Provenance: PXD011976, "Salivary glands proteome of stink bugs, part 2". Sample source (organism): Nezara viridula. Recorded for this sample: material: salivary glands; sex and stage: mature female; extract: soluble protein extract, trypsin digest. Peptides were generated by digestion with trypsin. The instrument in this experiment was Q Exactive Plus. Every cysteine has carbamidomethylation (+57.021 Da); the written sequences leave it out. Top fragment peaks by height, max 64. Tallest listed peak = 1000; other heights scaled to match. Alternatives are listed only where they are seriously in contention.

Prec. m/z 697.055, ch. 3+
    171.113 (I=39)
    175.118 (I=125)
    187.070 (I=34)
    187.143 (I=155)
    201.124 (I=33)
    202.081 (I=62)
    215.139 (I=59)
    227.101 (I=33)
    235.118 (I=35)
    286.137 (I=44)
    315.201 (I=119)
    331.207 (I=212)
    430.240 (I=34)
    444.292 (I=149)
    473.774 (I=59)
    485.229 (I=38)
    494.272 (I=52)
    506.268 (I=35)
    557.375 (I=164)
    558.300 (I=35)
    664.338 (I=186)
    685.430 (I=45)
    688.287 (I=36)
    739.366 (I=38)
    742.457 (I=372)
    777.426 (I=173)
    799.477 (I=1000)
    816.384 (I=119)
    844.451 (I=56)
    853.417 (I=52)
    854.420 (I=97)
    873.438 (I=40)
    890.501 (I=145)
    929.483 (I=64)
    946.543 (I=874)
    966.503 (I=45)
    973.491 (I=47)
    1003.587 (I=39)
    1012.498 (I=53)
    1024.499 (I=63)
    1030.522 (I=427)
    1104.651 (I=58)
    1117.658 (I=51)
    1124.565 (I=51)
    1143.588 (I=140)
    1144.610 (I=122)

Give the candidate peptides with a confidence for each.
TLKPEFGAEGIFGGQLLGVR - confident, 99%

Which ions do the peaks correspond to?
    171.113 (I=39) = int(GI)
    175.118 (I=125) = y1
    187.070 (I=34) = int(EG)
    187.143 (I=155) = a2
    201.124 (I=33) = ?
    202.081 (I=62) = ?
    215.139 (I=59) = b2
    227.101 (I=33) = int(PE)
    235.118 (I=35) = ?
    286.137 (I=44) = ?
    315.201 (I=119) = ?
    331.207 (I=212) = y3
    430.240 (I=34) = ?
    444.292 (I=149) = y4
    473.774 (I=59) = y9++
    485.229 (I=38) = ?
    494.272 (I=52) = ?
    506.268 (I=35) = ?
    557.375 (I=164) = y5
    558.300 (I=35) = ?
    664.338 (I=186) = ?
    685.430 (I=45) = y6
    688.287 (I=36) = ?
    739.366 (I=38) = ?
    742.457 (I=372) = y7
    777.426 (I=173) = ?
    799.477 (I=1000) = y8
    816.384 (I=119) = ?
    844.451 (I=56) = b8
    853.417 (I=52) = ?
    854.420 (I=97) = ?
    873.438 (I=40) = ?
    890.501 (I=145) = ?
    929.483 (I=64) = y18-NH3++
    946.543 (I=874) = y9
    966.503 (I=45) = ?
    973.491 (I=47) = b9
    1003.587 (I=39) = ?
    1012.498 (I=53) = b10-H2O
    1024.499 (I=63) = ?
    1030.522 (I=427) = b10
    1104.651 (I=58) = ?
    1117.658 (I=51) = ?
    1124.565 (I=51) = ?
    1143.588 (I=140) = b11
    1144.610 (I=122) = ?